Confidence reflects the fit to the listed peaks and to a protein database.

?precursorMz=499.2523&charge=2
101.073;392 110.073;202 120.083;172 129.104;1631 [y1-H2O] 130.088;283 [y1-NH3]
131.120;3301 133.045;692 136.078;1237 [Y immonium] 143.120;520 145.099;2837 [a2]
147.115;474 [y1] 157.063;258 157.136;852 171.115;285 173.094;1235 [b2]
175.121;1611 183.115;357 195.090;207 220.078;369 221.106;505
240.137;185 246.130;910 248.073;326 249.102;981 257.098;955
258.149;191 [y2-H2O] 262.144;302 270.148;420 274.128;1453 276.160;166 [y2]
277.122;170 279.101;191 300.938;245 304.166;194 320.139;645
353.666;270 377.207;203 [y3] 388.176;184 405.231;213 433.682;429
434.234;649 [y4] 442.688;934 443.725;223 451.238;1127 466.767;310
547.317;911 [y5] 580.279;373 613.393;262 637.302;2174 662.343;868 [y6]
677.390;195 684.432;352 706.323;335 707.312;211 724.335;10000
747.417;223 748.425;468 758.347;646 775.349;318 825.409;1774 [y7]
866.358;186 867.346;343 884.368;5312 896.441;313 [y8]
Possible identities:
  TAYDIGTEK | 0.99
Elemental formula: C43H68N10O17
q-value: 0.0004
Protein: Purine nucleoside phosphorylase DeoD-type (deoD, A0AAW9K0Y2)
Precursor neutral mass: 996.490 Da
Stretches of unproven order: none
Probably co-isolated: IC(+57.02)SGEFER/2 at m/z 499.23, with y1 175.121, b2 274.128, y2 304.166, y3 451.238, y4 580.279, y5 637.302, y6 724.335, y7 884.368

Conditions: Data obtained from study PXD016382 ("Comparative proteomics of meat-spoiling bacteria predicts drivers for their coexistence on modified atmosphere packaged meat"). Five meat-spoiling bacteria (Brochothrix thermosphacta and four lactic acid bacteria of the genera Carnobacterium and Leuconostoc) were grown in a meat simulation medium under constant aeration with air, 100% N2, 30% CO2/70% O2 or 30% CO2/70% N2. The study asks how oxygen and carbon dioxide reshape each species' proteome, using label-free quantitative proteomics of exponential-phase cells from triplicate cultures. Recorded for this sample: material: bacterial cells; medium: meat simulation medium; time: exponential growth phase. The protease used was trypsin. Tandem mass spectra were obtained on Q Exactive HF-X by means of HCD fragmentation.